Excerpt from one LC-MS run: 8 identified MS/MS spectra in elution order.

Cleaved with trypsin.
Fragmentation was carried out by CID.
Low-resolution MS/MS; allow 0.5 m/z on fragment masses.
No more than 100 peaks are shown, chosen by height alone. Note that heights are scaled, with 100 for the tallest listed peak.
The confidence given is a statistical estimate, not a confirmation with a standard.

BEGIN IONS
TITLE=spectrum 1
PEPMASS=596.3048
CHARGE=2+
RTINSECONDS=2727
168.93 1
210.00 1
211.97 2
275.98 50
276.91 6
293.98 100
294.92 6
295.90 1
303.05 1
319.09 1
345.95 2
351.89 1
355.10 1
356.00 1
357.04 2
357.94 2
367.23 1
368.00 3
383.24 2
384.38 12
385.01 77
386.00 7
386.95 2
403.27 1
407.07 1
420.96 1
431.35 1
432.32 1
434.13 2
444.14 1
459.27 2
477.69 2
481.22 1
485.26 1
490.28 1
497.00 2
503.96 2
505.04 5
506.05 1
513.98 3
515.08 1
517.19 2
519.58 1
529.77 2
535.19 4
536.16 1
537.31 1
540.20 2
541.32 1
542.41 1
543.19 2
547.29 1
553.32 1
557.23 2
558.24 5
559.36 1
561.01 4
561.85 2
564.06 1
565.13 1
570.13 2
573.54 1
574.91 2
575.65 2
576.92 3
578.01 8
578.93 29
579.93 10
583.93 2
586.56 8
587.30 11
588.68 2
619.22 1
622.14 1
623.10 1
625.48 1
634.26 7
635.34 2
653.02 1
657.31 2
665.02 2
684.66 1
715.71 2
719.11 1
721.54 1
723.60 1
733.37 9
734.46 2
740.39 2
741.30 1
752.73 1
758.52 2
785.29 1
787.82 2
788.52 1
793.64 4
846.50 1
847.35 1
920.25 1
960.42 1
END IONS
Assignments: 434.13 -> y4 | 535.19 -> y5 | 634.26 -> y6 | 733.37 -> y7 | 345.95 -> b3 | 459.27 -> b4 | 558.24 -> b5 | 758.52 -> b7 | 587.30 -> prec-18(2+) | 536.16 -> y5 M+1 | 559.36 -> b5 M+1 | 635.34 -> y6 M+1 | 734.46 -> y7 M+1
Possible identities:
  VDMIVVTDGSR: strong, 90%
Chemical formula: C49H86N14O18S; Measured neutral mass: 1190.595 Da

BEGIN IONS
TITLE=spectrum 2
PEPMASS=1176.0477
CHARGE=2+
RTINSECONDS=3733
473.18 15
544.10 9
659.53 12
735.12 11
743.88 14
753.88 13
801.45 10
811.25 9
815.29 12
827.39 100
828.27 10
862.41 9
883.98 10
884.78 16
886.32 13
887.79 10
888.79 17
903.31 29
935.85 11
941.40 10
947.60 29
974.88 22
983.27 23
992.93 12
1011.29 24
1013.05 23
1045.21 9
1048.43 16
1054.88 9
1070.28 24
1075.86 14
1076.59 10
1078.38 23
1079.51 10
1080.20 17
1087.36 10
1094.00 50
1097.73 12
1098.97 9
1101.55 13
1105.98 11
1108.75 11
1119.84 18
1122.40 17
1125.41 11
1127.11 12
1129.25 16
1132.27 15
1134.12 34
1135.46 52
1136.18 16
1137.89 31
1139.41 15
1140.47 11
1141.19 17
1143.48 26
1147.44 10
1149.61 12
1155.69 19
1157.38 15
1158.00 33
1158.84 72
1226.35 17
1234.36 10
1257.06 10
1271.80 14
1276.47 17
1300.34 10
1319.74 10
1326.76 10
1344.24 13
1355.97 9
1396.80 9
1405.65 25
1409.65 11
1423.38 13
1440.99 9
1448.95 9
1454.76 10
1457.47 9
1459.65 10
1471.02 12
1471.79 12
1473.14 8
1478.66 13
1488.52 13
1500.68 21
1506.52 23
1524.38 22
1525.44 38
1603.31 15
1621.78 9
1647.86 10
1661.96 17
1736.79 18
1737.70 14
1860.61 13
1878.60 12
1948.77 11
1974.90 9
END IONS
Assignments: 473.18 -> y4 | 827.39 -> y8 | 1319.74 -> y12 | 1647.86 -> y15 | 1948.77 -> y18 | 974.88 -> y18(2+) | 903.31 -> b9 | 1147.44 -> b11 | 1276.47 -> b12 | 1423.38 -> b13 | 1524.38 -> b14 | 1878.60 -> b18 | 815.29 -> b8-17 | 886.32 -> b9-17 | 1129.25 -> b11-18 | 1506.52 -> b14-18 | 1860.61 -> b18-18 | 828.27 -> y8 M+1
Possible identities:
  SDEAAETQAEDEFTPASVIVNK: very strong, 99%
Chemical formula: C99H155N25O41; Measured neutral mass: 2350.081 Da

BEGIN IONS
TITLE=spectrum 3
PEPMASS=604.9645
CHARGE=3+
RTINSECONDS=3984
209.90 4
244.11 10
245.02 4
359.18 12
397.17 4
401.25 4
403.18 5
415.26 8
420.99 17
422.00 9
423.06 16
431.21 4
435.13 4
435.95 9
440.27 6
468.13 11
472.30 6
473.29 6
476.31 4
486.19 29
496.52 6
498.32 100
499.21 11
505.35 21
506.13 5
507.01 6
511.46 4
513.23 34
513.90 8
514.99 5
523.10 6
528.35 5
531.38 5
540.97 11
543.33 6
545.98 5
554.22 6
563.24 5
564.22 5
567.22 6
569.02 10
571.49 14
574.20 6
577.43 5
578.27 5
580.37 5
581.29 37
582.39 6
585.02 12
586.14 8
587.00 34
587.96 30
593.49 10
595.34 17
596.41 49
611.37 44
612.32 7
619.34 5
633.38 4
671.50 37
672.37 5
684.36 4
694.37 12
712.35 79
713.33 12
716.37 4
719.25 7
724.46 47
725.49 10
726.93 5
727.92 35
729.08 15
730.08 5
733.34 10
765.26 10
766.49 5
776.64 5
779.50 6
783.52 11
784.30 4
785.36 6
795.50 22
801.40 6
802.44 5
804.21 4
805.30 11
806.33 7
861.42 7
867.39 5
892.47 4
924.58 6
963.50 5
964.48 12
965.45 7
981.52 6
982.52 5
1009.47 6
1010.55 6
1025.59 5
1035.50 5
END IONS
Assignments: 244.11 -> y2 | 359.18 -> y3 | 472.30 -> y4 | 619.34 -> y5 | 733.34 -> y6 | 861.42 -> y8 | 513.23 -> b5 | 805.30 -> b7 | 1009.47 -> b9 | 540.97 -> b10(2+) | 671.50 -> b12(2+) | 727.92 -> b13(2+) | 806.33 -> b7 M+1
Possible identities:
  VPTSQYEFGANFLDPK: strong, 90%
Chemical formula: C84H121N19O26; Measured neutral mass: 1811.872 Da

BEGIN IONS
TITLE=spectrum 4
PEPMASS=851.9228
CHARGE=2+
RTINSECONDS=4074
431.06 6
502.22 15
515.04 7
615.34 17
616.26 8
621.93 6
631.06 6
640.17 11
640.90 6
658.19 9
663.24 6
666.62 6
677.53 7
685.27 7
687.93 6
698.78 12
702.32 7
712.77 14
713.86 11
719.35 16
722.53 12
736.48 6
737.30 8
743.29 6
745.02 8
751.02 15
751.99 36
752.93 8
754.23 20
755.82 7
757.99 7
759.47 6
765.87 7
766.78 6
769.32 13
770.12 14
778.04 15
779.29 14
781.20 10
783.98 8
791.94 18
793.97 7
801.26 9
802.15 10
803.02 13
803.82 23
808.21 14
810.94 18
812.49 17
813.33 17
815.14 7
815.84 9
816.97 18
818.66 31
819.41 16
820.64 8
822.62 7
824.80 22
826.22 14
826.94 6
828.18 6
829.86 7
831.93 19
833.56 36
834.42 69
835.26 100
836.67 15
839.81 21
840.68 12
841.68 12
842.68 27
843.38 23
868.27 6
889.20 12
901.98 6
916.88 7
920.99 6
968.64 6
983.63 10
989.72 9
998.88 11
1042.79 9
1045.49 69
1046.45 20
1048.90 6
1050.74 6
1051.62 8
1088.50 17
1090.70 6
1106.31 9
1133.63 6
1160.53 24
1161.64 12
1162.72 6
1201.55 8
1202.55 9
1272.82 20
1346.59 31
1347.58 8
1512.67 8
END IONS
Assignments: 431.06 -> y4 | 502.22 -> y5 | 615.34 -> y6 | 835.26 -> y8 | 1045.49 -> y10 | 1160.53 -> y11 | 1346.59 -> y13 | 751.99 -> y15(2+) | 658.19 -> b7 | 868.27 -> b9 | 1088.50 -> b11 | 1201.55 -> b12 | 640.17 -> b7-18 | 737.30 -> b8-18 | 616.26 -> y6 M+1 | 1046.45 -> y10 M+1 | 1161.64 -> y11 M+1 | 1347.58 -> y13 M+1
Possible identities:
  AEGVGEDPLGYLANAAR: very strong, 99%
Chemical formula: C73H115N21O26; Measured neutral mass: 1701.831 Da

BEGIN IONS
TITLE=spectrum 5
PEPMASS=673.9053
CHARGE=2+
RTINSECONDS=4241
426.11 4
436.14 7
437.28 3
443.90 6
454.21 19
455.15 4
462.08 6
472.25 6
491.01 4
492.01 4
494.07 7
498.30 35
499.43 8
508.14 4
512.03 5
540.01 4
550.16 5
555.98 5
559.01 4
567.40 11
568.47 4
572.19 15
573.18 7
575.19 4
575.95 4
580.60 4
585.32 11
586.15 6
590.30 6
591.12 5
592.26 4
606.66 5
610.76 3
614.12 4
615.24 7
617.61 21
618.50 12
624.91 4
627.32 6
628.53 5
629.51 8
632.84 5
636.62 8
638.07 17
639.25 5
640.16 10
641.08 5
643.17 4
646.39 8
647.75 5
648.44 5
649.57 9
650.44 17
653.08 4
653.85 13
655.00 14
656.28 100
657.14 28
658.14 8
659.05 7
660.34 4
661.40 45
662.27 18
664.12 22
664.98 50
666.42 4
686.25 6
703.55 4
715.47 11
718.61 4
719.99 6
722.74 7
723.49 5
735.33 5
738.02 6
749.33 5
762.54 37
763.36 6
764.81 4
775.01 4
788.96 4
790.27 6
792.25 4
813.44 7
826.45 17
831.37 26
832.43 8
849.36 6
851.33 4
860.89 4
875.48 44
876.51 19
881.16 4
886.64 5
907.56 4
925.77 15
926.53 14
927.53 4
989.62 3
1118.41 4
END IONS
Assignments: 498.30 -> y4 | 661.40 -> y5 | 762.54 -> y6 | 875.48 -> y7 | 472.25 -> b5 | 585.32 -> b6 | 849.36 -> b8 | 454.21 -> b5-18 | 567.40 -> b6-18 | 831.37 -> b8-18 | 664.98 -> prec-18(2+) | 455.15 -> b5-18 M+1 | 499.43 -> y4 M+1 | 568.47 -> b6-18 M+1 | 662.27 -> y5 M+1 | 763.36 -> y6 M+1 | 832.43 -> b8-18 M+1 | 876.51 -> y7 M+1
Possible identities:
  SVATILTYPLIR: strong, 90%
Chemical formula: C63H107N15O17; Measured neutral mass: 1345.796 Da

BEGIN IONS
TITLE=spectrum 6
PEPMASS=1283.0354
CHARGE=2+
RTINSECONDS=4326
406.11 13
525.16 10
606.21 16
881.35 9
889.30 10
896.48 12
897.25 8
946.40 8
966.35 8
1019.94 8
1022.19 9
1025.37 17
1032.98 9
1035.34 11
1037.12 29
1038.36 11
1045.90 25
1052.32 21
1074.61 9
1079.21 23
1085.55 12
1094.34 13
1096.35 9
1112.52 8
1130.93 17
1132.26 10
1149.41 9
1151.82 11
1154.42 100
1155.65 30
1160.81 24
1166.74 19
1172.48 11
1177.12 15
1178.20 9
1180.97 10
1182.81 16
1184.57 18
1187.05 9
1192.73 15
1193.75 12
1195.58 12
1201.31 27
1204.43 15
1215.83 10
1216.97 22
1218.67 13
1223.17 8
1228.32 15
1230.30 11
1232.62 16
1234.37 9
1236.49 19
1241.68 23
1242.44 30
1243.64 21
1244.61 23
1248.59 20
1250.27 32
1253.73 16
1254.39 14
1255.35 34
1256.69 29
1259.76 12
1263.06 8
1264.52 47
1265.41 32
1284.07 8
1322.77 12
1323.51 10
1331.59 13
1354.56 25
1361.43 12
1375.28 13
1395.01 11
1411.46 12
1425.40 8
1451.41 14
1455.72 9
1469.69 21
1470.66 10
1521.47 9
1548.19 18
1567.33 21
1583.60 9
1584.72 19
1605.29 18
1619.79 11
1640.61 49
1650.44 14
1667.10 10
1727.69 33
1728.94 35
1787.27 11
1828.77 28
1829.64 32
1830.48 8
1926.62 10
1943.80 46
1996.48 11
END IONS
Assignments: 406.11 -> y4 | 896.48 -> y8 | 1025.37 -> y9 | 1154.42 -> y10 | 1354.56 -> y12 | 1469.69 -> y13 | 1583.60 -> y14 | 1640.61 -> y15 | 1727.69 -> y16 | 1828.77 -> y17 | 1943.80 -> y18 | 1045.90 -> y19(2+) | 1096.35 -> b10 | 1411.46 -> b13 | 1236.49 -> y11-17 | 1470.66 -> y13 M+1 | 1829.64 -> y17 M+1
Possible identities:
  IMDDFDTSGNDTVEEDEFVAGMK: very strong, 99%
Chemical formula: C107H161N25O44S2; Measured neutral mass: 2564.056 Da

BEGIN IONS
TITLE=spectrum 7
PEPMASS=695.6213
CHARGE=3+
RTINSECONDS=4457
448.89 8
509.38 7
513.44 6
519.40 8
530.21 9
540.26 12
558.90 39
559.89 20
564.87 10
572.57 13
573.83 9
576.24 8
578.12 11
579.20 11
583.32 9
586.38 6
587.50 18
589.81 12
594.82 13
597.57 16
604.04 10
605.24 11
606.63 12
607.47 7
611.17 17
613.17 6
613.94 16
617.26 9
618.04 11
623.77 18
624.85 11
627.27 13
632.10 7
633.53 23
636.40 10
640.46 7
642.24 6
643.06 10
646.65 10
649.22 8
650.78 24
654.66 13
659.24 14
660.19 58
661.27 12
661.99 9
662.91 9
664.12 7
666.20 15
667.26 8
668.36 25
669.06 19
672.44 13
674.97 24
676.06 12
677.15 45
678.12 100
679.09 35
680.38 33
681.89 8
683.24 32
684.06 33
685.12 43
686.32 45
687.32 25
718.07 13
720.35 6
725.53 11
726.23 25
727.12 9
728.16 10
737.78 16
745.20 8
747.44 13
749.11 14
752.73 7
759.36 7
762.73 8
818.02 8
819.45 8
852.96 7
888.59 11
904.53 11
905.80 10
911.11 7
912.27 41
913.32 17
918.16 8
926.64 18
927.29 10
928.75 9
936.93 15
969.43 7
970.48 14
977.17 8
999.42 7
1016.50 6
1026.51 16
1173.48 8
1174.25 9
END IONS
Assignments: 611.17 -> y5 | 726.23 -> y6 | 912.27 -> y7 | 530.21 -> y8(2+) | 594.82 -> y9(2+) | 969.43 -> y16(2+) | 1173.48 -> b10 | 587.50 -> b10(2+) | 680.38 -> b11(2+) | 737.78 -> b12(2+) | 926.64 -> b15(2+) | 649.22 -> b6-18 | 727.12 -> y6 M+1 | 913.32 -> y7 M+1
Possible identities:
  FDLHGPDDEFWDDFDSK: strong, 90%
Chemical formula: C95H121N21O33; Measured neutral mass: 2083.842 Da

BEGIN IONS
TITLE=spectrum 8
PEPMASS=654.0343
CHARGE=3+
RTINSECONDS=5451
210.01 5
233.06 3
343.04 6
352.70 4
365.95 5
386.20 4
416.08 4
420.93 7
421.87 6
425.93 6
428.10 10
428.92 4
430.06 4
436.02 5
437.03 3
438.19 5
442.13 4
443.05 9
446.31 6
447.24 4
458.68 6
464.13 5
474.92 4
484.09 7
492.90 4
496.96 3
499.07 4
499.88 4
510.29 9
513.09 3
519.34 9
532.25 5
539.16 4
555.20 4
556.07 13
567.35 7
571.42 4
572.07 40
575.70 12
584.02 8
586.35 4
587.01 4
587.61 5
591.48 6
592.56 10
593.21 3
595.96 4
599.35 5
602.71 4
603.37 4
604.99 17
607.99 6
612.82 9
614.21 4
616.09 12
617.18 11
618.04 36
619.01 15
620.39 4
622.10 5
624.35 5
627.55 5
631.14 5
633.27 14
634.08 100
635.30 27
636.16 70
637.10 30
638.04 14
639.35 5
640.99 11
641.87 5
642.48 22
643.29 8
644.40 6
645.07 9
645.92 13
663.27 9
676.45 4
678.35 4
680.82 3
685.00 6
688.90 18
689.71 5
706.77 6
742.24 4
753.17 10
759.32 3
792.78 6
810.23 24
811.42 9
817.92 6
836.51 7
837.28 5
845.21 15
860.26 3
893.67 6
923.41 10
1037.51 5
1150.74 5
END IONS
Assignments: 663.27 -> y6 | 810.23 -> y7 | 923.41 -> y8 | 688.90 -> y13(2+) | 753.17 -> y14(2+) | 845.21 -> y16(2+) | 343.04 -> b4 | 1037.51 -> b11 | 519.34 -> b11(2+) | 1150.74 -> b12 | 575.70 -> b12(2+) | 510.29 -> b11-18(2+) | 811.42 -> y7 M+1
Possible identities:
  ASLALQPIATAIFANSPFK: strong, 90%
Chemical formula: C92H146N22O25; Measured neutral mass: 1959.081 Da